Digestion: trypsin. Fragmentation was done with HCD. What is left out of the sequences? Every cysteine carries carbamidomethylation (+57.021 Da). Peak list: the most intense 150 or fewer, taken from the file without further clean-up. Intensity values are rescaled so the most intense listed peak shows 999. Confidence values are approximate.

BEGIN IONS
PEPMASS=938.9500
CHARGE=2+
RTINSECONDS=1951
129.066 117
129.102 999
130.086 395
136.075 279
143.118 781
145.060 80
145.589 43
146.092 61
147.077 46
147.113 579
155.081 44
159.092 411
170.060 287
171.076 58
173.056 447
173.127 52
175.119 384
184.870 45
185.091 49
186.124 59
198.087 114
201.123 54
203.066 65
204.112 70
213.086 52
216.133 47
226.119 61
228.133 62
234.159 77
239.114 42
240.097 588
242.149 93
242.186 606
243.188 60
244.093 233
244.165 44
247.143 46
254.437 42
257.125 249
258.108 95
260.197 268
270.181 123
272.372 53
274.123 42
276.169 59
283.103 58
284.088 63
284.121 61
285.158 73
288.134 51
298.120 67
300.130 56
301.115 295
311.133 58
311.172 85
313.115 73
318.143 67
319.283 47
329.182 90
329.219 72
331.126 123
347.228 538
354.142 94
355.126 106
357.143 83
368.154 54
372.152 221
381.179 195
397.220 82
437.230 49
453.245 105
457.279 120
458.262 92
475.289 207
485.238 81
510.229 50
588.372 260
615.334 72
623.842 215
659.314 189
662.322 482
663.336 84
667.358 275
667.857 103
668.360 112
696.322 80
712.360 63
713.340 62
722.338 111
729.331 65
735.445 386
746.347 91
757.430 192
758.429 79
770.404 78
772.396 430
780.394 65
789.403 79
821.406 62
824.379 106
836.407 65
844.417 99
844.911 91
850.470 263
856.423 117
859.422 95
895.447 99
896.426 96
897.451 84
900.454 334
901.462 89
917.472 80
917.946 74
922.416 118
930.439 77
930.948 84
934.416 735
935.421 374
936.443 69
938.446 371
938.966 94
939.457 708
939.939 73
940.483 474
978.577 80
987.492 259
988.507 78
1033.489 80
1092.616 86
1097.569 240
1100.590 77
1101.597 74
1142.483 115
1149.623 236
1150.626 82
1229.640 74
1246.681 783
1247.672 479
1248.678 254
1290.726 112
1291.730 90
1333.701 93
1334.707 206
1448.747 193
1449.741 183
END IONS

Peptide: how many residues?
It has 16 residues.

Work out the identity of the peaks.
y1 147.113, y2 260.197, y3 347.228, y4 475.289, y5 588.372, y6 735.445, y7 850.470, y8 978.577, y9 1092.616, y10 1149.623, y11 1246.681, y11²⁺ 623.842, y12 1333.701, y12²⁺ 667.358, y13 1448.747, b1 173.056, b2 301.115, b10 1142.483, y1-H2O 129.102, y1-NH3 130.086, y2-H2O 242.186, y3-H2O 329.219, y4-H2O 457.279, y4-NH3 458.262, y11-NH3 1229.640, y11-NH3²⁺ 615.334, y14-NH3²⁺ 780.394, y15-NH3²⁺ 844.417, b2-H2O 283.103, b2-NH3 284.088, a1 145.060, parent-NH3²⁺ 930.439, LQS-H2O internal 311.172, QDS-H2O internal 313.115, LQS internal 329.182, QDS internal 331.126, DSPG internal 357.143, QQD internal 372.152, PGNK internal 397.220, PGNKDF internal 659.314, y2-H2O M+1 243.188, y12²⁺ M+1 667.857, y12²⁺ M+2 668.360, y15-NH3²⁺ M+1 844.911, parent-NH3²⁺ M+1 930.948, y10 M+1 1150.626, y13 M+1 1449.741

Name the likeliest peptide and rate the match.
(carb)-EQQDSPGNKDFLQSLK (prob. 90%)

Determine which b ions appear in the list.
b1, b2 and b10.